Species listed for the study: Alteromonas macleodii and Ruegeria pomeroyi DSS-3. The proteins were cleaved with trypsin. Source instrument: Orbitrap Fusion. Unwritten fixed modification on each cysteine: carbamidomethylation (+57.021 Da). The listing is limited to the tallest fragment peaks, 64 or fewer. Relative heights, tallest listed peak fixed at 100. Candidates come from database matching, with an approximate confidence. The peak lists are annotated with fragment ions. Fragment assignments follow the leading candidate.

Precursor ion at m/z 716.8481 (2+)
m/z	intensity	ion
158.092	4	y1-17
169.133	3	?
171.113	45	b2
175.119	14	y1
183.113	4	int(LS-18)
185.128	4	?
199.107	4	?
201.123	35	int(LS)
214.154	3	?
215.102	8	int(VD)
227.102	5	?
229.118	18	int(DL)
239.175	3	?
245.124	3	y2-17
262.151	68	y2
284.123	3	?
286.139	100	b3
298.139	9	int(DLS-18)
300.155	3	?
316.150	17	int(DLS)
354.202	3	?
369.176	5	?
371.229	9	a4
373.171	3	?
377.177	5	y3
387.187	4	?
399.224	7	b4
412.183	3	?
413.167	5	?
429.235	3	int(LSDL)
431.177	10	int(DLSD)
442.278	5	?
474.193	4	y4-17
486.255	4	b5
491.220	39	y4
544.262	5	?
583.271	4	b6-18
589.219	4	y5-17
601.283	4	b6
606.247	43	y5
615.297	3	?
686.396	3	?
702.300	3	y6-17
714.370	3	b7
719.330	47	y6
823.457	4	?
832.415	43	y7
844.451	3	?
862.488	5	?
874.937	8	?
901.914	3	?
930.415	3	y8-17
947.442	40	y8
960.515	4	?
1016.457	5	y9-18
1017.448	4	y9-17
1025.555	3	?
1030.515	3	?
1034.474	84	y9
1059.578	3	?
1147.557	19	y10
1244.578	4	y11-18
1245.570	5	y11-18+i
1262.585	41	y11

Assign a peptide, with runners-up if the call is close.
AVDLSDLIDNDSR - 99%
Looks chimeric with: GLLPEGQSLYDPESTTIVHHVNQGLR/4 at m/z 715.87, with y6 686.396, y7 823.457, y8 960.515, y9 1059.578